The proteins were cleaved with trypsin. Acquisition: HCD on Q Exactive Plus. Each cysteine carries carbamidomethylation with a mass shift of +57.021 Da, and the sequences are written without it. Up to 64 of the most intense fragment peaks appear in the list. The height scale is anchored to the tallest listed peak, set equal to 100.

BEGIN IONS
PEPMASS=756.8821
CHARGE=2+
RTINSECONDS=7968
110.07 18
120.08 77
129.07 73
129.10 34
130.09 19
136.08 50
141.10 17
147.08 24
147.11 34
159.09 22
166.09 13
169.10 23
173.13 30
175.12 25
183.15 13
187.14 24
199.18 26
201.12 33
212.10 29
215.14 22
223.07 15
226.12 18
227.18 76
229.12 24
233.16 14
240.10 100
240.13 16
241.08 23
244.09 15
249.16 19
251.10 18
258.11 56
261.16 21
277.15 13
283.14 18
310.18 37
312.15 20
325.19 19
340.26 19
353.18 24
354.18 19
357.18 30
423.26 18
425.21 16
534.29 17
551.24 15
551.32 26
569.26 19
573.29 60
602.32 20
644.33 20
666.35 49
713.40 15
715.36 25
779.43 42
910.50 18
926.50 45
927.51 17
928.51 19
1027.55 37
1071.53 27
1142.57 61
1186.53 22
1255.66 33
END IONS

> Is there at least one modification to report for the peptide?
The answer is no.

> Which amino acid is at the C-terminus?
The residue is lysine (K).

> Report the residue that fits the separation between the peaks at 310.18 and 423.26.
The difference is 113.08, which corresponds to leucine or isoleucine (L/I), residue mass 113.08.

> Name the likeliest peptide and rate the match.
EQLDTFIDQLYK [99%]

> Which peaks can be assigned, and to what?
Imm-F (120.08), y(1)-H2O (129.10), y(1)-NH3 (130.09), Imm-Y (136.08), y(1) (147.11), int. LD-CO (201.12), int. LD (229.12), int. FI-CO (233.16), b(2)-H2O (240.10), b(2)-NH3 (241.08), int. DQ (244.09), int. LY-CO (249.16), b(2) (258.11), int. FI (261.16), int. LY (277.15), y(2) (310.18), b(3)-H2O (353.18), int. QLD (357.18), y(3) (423.26), y(4)-NH3 (534.29), y(4) (551.32), b(5)-H2O (569.26), y(5) (666.35), y(6) (779.43), y(7) (926.50), y(8) (1027.55), y(9) (1142.57), y(10) (1255.66)